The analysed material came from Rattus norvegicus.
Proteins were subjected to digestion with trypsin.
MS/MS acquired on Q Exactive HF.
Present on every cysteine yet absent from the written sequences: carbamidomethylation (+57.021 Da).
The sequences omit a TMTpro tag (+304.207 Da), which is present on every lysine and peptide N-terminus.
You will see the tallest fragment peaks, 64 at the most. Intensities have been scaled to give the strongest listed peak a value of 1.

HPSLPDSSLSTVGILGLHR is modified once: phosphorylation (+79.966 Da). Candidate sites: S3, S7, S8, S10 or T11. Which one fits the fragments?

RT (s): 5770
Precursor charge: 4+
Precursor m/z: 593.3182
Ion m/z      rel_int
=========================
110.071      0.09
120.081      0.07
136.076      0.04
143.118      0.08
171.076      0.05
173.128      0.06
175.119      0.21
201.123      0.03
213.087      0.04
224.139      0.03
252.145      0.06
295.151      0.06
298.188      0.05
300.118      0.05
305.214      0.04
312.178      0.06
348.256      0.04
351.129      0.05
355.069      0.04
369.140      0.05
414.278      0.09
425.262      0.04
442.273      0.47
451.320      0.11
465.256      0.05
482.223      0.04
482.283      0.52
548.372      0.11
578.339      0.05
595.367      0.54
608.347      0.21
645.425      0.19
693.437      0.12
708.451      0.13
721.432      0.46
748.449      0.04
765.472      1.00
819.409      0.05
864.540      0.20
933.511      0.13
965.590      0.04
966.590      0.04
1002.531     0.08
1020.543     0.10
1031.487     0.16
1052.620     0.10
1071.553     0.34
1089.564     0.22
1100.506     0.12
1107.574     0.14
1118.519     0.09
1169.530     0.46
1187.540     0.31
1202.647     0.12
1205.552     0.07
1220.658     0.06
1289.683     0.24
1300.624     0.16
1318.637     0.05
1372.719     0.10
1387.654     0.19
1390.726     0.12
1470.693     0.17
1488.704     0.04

The ion evidence from b4 at 819.409 and b6 at 1031.487 matches a modified S3 and not a modification on S7. The signal assigned to b4 at 819.409, b6 at 1031.487 and b7 at 1118.519 is compatible with S3 and not with S8. For b6 at 1031.487, y10 at 1052.620 and b7 at 1118.519, S3 gives a match and placement on S10 gives none. Site assignment: S3 (HPS[Phospho]LPDSSLSTVGILGLHR).

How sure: 0.99
Assignments:
110.07,immonium H
173.13,int(SL-28)
175.12,y1
201.12,int(SL)
213.09,int(PD)
295.15,y2-17
298.19,y5^2
300.12,int(PDS)
305.21,cleaved tag
312.18,y2
414.28,a1
425.26,y3
442.27,b1
465.26,y4-17
482.28,y4
578.34,y5-17
595.37,y5
608.35,b3-98
708.45,y6
721.43,b4-98
748.45,y7-17
765.47,y7
819.41,b4
864.54,y8
933.51,b6-98
965.59,y9
966.59,y9 13C
1020.54,b7-98
1031.49,b6
1052.62,y10
1089.56,b18-18^2
1100.51,b7-18
1107.57,b8-98
1118.52,b7
1187.54,b8-18
1205.55,b8
1220.66,b9-98
1300.62,b9-18
1318.64,b9
1387.65,b10-18
1488.70,b11-18